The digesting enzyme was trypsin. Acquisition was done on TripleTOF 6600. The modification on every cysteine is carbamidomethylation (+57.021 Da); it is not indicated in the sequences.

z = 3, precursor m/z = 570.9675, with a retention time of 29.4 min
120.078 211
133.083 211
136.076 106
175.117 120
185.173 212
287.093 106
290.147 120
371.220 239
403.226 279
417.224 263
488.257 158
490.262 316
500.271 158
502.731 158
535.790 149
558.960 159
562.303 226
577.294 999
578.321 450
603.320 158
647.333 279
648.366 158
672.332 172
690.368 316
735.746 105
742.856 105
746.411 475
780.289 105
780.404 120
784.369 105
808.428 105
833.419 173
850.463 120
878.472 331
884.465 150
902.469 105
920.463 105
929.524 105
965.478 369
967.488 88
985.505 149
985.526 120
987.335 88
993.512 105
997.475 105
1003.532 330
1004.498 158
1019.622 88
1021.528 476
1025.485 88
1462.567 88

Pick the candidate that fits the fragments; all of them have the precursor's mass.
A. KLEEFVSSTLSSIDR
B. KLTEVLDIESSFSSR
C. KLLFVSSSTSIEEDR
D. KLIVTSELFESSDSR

KLEEFVSSTLSSIDR, listed as A. Match counts for b and y ions: 16 for A, 1 for B, 2 for C and 1 for D.

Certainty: near certain, 99%
Annotation: 120.078 = imm(F), 175.117 = y1, 290.147 = y2, 371.220 = b3, 403.226 = y3, 417.224 = b7²⁺, 490.262 = y4, 500.271 = b4, 502.731 = b9-NH3²⁺, 577.294 = y5, 647.333 = b5, 690.368 = y6, 746.411 = b6, 833.419 = b7, 878.472 = y8, 902.469 = b8-H2O, 920.463 = b8, 965.478 = y9, 993.512 = a9, 1003.532 = b9-H2O, 1004.498 = b9-NH3, 1021.528 = b9